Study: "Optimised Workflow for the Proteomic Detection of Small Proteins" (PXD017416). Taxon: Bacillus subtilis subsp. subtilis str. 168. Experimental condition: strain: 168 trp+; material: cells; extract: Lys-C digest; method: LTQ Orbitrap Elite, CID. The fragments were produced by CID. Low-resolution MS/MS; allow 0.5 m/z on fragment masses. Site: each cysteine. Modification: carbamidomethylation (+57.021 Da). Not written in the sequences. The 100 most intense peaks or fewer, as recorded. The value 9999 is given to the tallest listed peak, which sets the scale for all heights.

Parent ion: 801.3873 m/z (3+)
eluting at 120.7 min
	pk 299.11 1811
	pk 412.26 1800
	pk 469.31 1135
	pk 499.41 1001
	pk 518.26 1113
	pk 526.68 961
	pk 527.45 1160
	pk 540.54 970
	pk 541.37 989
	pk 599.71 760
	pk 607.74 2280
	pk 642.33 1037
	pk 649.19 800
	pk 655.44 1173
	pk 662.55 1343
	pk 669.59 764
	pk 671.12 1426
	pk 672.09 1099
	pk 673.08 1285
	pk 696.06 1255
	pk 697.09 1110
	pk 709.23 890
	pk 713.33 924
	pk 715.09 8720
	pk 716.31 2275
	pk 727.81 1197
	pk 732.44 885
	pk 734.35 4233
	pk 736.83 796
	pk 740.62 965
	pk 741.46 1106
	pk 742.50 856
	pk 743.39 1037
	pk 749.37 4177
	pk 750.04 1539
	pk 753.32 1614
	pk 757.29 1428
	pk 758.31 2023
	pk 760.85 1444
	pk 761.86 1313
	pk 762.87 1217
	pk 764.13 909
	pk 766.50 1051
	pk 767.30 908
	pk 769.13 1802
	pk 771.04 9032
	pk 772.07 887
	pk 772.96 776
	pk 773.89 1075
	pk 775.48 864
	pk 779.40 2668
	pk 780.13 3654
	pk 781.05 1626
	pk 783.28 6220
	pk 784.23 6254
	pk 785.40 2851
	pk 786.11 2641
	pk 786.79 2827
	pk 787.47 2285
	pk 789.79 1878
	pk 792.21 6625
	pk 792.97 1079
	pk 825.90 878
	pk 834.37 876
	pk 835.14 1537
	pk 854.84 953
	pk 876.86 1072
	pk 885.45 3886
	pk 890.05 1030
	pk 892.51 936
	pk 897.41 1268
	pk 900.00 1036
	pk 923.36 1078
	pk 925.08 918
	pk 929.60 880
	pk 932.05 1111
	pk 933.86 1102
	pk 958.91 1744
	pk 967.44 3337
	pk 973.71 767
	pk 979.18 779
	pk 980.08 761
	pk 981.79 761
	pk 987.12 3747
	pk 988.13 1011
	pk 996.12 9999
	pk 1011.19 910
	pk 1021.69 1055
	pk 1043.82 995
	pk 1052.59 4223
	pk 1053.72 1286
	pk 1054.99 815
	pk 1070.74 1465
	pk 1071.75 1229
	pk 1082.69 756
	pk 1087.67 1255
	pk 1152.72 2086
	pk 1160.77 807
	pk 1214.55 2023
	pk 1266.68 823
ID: (carb)-LAALGADIERVNDESASEQENK (0.85); or another sequence or form (0.15)
Theoretical neutral mass: 2401.1357 Da
Mass error: +1.8 ppm
Share of listed intensity explained: 26%
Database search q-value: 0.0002
Protein match: UDP-N-acetylglucosamine 1-carboxyvinyltransferase 1 (murAA, P70965)
Protein positions: 407-428
Protein's organism: Bacillus subtilis
Fragment matches: 299.11 -> b3; 412.26 -> b4; 469.31 -> b5; 518.26 -> y4; 527.45 -> b10^2+; 655.44 -> b7; 734.35 -> y6; 749.37 -> y21^3+; 753.32 -> y13^2+; 835.14 -> b16^2+; 892.51 -> y8; 897.41 -> b9; 932.05 -> y16^2+; 967.44 -> y17^2+; 987.12 -> y18-18^2+; 996.12 -> y18^2+; 1052.59 -> y19^2+; 1152.72 -> b11; 1266.68 -> b12